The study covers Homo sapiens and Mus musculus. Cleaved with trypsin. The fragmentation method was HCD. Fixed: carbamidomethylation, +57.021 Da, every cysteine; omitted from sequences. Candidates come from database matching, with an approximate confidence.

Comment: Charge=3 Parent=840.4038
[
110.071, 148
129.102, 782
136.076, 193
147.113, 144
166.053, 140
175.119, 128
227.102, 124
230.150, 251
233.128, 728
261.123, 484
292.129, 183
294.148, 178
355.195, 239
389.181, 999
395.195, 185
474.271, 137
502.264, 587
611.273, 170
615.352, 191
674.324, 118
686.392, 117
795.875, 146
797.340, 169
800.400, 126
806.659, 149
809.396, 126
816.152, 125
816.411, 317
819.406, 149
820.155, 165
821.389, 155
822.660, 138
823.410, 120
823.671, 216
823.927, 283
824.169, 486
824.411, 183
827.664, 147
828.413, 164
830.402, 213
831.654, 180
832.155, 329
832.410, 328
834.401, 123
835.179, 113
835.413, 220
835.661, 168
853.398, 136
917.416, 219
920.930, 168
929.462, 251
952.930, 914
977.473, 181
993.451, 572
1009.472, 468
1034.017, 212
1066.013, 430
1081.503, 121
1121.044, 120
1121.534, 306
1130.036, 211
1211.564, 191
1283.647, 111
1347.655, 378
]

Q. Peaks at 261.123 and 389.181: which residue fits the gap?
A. It works out to 128.058, which fits glutamine (Q) (residue mass 128.059).

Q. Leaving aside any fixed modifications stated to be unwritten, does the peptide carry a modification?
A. Yes, list oxidation on M22.

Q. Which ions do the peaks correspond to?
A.
166.053: y1 +M(ox)
294.148: y2 +K
395.195: y3 +T
611.273: y5 +SE
797.340: y7 +AD
993.451: y9 +PV
1121.534: y10 +K
1347.655: y12 +PE
674.324: y12^2
795.875: y14^2 +NE
853.398: y15^2 +D
917.416: y16^2 +Q
952.930: y17^2 +A
1009.472: y18^2 +I
1066.013: y19^2 +L
1130.036: y20^2 +Q
1211.564: y21^2 +Y
261.123: b2 +PY
389.181: b3 +Q
502.264: b4 +L
615.352: b5 +I
686.392: b6 +A
929.462: b8 +QD
230.150: y2-64
1283.647: y12-64
920.930: y17-64^2
977.473: y18-64^2
1034.017: y19-64^2
1121.044: y20-18^2
233.128: a2
474.271: a4
834.401: precursor-18^3
227.102: internal EP
292.129: internal YQ
355.195: internal PEK
136.076: immonium Y

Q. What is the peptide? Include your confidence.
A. PYQLIAQDNEPEKPVADSETKM(ox) [99%]